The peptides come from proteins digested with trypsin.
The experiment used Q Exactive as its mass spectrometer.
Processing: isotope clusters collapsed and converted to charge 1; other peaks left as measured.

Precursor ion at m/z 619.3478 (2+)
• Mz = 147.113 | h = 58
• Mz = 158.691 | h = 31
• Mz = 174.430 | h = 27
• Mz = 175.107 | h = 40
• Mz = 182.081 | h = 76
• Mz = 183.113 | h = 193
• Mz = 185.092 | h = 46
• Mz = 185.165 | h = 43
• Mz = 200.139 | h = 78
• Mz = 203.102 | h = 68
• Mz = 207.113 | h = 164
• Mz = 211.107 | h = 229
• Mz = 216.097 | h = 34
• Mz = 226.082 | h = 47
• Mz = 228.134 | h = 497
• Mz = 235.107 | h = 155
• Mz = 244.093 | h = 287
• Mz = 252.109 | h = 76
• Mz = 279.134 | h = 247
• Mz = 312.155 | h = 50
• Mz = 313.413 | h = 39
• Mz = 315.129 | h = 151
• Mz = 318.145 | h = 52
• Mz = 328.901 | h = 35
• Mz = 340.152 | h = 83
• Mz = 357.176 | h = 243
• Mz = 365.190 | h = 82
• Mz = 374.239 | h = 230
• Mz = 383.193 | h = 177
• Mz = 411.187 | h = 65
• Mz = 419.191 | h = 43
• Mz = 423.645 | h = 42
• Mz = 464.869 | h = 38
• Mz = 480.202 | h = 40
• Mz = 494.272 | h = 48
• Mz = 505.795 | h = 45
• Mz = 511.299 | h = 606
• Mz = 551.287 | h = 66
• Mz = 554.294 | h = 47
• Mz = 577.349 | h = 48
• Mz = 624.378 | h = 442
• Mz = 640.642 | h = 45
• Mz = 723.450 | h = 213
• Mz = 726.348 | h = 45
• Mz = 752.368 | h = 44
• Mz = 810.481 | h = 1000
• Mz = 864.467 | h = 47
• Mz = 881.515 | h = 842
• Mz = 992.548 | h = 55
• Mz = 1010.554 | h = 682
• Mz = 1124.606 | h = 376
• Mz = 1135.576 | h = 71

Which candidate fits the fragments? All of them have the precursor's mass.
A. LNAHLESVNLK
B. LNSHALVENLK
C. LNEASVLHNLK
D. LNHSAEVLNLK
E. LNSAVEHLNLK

The answer is C, LNEASVLHNLK.

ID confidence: 99%
Peak labels: 147.113 (y1 +K) | 374.239 (y3 +NL) | 511.299 (y4 +H) | 624.378 (y5 +L) | 723.450 (y6 +V) | 810.481 (y7 +S) | 881.515 (y8 +A) | 1010.554 (y9 +E) | 1124.606 (y10 +N) | 228.134 (b2 +LN) | 357.176 (b3 +E) | 864.467 (b8) | 494.272 (y4-NH3) | 992.548 (y9-H2O) | 554.294 (y10-NH3(2+)) | 211.107 (b2-NH3) | 340.152 (b3-NH3) | 411.187 (b4-NH3) | 200.139 (a2) | 216.097 (internal NE-CO) | 226.082 (internal NE-H2O) | 244.093 (internal NE) | 252.109 (internal HN) | 315.129 (internal NEA) | 365.190 (internal LHN)